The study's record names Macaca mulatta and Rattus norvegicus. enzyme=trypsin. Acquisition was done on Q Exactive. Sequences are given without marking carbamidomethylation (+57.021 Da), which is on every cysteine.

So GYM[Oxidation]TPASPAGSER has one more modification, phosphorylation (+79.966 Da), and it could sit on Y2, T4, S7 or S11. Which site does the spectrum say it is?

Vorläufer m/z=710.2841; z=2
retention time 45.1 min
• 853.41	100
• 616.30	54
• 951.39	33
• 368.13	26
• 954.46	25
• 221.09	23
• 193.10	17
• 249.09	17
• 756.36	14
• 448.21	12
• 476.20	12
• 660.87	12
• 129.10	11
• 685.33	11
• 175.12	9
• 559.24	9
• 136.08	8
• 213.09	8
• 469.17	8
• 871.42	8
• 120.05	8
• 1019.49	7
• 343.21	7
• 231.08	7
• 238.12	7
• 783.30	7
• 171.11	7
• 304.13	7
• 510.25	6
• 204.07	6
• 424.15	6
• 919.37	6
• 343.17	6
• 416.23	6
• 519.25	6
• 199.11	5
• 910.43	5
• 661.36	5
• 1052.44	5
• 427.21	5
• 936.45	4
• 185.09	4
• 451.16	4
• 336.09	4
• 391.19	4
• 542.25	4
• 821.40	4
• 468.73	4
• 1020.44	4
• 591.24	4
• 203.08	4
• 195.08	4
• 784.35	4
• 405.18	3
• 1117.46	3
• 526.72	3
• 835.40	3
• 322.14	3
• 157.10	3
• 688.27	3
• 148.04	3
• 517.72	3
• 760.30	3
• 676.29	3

The site turns out to be S7: GYM[Oxidation]TPAS[Phospho]PAGSER. For b4 at 469.17, y9(2+) at 476.20 and y9 at 951.39, S7 gives a match and placement on T4 gives none. ion(s): y4 at 448.21, y5 at 519.25 and y6 at 616.30 | fits: S7 | does not fit: S11. For b2 at 221.09, b3 at 368.13 and y9 at 951.39, S7 gives a match and placement on Y2 gives none.

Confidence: secure
Peak assignments: {"y1": 175.12, "y3": 391.19, "y4": 448.21, "y5": 519.25, "y6": 616.30, "y7": 783.30, "y9": 951.39, "y9(2+)": 476.20, "y10": 1052.44, "y10(2+)": 526.72, "b2": 221.09, "b3": 368.13, "b4": 469.17, "y7-98": 685.33, "y7-98(2+)": 343.17, "y8-98": 756.36, "y9-98": 853.41, "y9-98(2+)": 427.21, "y10-98": 954.46, "y10-18(2+)": 517.72, "y11-18(2+)": 591.24, "b2-18": 203.08, "b3-64": 304.13, "b4-64": 405.18, "b4-18": 451.16, "a2": 193.10, "int TP-28": 171.11, "int TP": 199.11, "int M[Oxidation]T-18": 231.08, "int M[Oxidation]T": 249.09, "int PAS[Phospho]": 336.09, "Imm-Y": 136.08}